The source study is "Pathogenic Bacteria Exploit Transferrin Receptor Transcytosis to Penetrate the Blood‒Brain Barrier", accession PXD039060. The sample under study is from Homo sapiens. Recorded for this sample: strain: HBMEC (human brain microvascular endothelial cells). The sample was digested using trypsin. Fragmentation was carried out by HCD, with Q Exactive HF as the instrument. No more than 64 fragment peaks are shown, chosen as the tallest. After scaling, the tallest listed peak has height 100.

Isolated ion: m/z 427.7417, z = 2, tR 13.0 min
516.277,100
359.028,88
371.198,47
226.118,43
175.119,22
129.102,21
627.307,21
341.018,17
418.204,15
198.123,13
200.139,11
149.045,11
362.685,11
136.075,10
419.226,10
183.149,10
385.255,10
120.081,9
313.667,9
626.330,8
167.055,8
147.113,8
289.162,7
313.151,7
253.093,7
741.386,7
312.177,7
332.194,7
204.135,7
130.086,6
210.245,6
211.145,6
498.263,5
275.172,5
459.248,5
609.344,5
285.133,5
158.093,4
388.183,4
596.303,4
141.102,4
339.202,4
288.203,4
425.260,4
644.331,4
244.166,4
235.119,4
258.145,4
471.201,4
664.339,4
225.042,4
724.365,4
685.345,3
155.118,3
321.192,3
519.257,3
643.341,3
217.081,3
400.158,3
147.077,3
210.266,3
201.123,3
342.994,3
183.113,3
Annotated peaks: 147.113 = y1 +K, 204.135 = y2 +G, 275.172 = y3 +A, 332.194 = y4 +G, 419.226 = y5 +S, 516.277 = y6 +P, 644.331 = y7 +Q, 741.386 = y8 +P, 371.198 = y8^2+, 211.145 = b2 +LP, 339.202 = b3 +Q, 129.102 = y1-H2O, 130.086 = y1-NH3, 258.145 = y3-NH3, 498.263 = y6-H2O, 626.330 = y7-H2O, 627.307 = y7-NH3, 313.667 = y7-H2O^2+, 724.365 = y8-NH3, 362.685 = y8-NH3^2+, 321.192 = b3-H2O, 183.149 = a2, 198.123 = PQ-CO internal, 226.118 = PQ internal, 313.151 = QPS internal
Candidate peptides:
  LPQPSGAGK (0.99)
Mods: none; Formula: C37H63N11O12; Calculated mass: 853.4658 Da; From protein: Zinc finger C2HC domain-containing protein 1A (ZC2HC1A, Q96GY0); Protein positions: 190-198; Species: Homo sapiens; Neutral mass: 853.469 Da; Order not fixed by the main ion series: none